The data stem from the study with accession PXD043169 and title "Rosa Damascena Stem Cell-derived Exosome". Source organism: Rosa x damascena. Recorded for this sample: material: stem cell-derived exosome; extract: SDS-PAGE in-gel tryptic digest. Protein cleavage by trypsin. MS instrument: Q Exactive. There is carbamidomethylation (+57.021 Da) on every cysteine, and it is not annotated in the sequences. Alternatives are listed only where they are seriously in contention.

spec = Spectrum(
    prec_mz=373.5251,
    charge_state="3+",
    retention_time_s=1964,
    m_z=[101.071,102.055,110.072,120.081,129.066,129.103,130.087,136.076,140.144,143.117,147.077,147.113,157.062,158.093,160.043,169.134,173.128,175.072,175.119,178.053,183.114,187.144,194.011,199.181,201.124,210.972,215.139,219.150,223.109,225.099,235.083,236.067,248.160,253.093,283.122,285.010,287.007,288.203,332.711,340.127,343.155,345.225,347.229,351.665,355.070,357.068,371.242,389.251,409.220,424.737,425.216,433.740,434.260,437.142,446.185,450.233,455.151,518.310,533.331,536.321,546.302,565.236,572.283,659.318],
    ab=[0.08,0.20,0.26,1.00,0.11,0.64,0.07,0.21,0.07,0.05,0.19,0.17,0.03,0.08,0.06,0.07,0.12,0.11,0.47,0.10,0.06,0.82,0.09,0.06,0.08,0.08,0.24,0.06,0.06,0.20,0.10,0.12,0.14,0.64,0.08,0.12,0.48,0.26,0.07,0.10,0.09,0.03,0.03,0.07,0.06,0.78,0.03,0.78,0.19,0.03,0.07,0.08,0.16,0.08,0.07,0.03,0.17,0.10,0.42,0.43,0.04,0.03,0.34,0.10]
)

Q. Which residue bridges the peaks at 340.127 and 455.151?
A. Measured gap 115.024 versus residue mass 115.027: a match to aspartate (D).

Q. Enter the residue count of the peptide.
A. Peptide length = 9 residues.

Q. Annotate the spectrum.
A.
y1: 175.119
y2: 288.203
y3: 389.251
y4: 536.321
y5(2+): 332.711
y7(2+): 433.740
b2: 253.093
b3: 340.127
b4: 455.151
y1-17: 158.093
y3-18: 371.242
y4-18: 518.310
y7-18(2+): 424.737
b2-18: 235.083
b4-18: 437.142
b5-18: 565.236
b5-18(2+): 283.122
a2: 225.099
internal-TI-28: 187.144
internal-TI: 215.139
immonium H: 110.072
immonium F: 120.081

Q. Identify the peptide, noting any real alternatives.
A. DHSDKFTIR [0.99]

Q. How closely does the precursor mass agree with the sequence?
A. Theoretical m/z 373.5245; mass error +1.7 ppm.

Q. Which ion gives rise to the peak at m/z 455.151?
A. m/z 455.151 is b4: the first 4 residues (DHSD), charge 1+.